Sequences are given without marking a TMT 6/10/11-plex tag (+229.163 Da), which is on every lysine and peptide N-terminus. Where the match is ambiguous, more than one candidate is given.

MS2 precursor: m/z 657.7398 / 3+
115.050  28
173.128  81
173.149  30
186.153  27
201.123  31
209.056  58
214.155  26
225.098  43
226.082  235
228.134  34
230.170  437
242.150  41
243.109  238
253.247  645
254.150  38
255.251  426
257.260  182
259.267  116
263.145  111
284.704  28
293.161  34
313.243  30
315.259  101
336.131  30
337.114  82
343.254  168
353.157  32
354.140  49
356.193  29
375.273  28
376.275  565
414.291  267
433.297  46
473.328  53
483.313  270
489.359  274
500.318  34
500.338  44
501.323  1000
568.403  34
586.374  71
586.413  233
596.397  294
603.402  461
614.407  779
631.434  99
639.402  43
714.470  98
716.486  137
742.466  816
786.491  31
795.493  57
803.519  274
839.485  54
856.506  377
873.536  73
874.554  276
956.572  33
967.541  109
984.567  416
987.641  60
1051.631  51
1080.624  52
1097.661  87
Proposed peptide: IASIQNQLASLNLK (confidence 99%)
Modified residues: only the fixed ones
Formula: C82[13C]8H157N21[15N]2O25
Monoisotopic mass: 1970.1930 Da
Share of listed intensity explained: 75%
Precursor neutral mass: 1970.198 Da
Marked peaks: 173.128 = SI-28 internal; 201.123 = SI internal; 214.155 = IQ-28 internal; 228.134 = LN internal; 230.170 = tag ion; 242.150 = IQ internal; 243.109 = QN internal; 315.259 = a1; 343.254 = b1; 356.193 = IQN internal; 376.275 = y1; 414.291 = b2; 473.328 = a3; 483.313 = b3-18; 489.359 = y2; 501.323 = b3; 586.374 = y3-17; 586.413 = a4; 596.397 = b4-18; 603.402 = y3; 614.407 = b4; 714.470 = a5; 716.486 = y4; 742.466 = b5; 786.491 = y5-17; 803.519 = y5; 839.485 = b6-17; 856.506 = b6; 874.554 = y6; 956.572 = a7; 967.541 = b7-17; 984.567 = b7; 987.641 = y7; 1080.624 = b8-17; 1097.661 = b8

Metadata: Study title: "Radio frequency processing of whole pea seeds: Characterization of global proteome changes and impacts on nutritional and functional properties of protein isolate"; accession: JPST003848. Species: Lathyrus oleraceus subsp. oleraceus. Experimental condition: material: seed protein isolate. Proteolysis: trypsin. Instrument: Q Exactive.